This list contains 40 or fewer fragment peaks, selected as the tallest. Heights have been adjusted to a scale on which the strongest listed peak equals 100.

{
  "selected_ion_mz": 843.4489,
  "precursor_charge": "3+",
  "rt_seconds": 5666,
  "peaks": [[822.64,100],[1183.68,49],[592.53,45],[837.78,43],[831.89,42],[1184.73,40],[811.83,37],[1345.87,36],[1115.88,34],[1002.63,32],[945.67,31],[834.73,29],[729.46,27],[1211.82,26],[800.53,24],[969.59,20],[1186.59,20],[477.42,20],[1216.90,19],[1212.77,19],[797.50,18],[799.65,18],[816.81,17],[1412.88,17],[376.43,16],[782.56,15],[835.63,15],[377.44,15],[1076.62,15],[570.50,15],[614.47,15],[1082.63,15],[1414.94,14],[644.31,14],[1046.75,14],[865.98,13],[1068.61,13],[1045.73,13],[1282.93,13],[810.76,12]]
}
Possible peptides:
* (tmt)-FGPLTAEGITEPTNAADHTK(tmt), 99%
Modifications: a TMT 6/10/11-plex tag on the N-terminus and a TMT 6/10/11-plex tag on K20
Chemical formula: C106[13C]8H180N26[15N]2O36
Mass error: -3.0 ppm
Backbone bonds with an ion: 13 of 19
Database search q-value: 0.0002
Observed mass: 2527.325 Da
Residues the ladder does not order: G2-L4, T5-A6, P12-A15
Interpreted peaks: y1 = 376.43; y2 = 477.42; y3 = 614.47; y4 = 729.46; y5 = 800.53; y9 = 1183.68; y9++ = 592.53; y19++ = 1076.62; b4 = 644.31; b6 = 816.81; b7 = 945.67; b8 = 1002.63; b9 = 1115.88; b10 = 1216.90; b11 = 1345.87; y5-H2O = 782.56; precursor-H2O+++ = 837.78; y9 M+1 = 1184.73

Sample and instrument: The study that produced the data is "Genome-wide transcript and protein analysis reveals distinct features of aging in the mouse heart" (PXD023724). Taxonomy: Mus musculus. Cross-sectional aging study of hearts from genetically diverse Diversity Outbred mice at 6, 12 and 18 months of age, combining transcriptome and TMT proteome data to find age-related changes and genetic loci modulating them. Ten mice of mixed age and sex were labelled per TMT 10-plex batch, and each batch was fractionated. Sample conditions: strain: Diversity Outbred; material: heart; mixed in run: 10 mice of ages 6, 12 and 18 months, both sexes. Enzyme used for proteolysis: trypsin. MS/MS on Orbitrap Fusion, fragmentation by CID. Fragment tolerance: 0.5 m/z.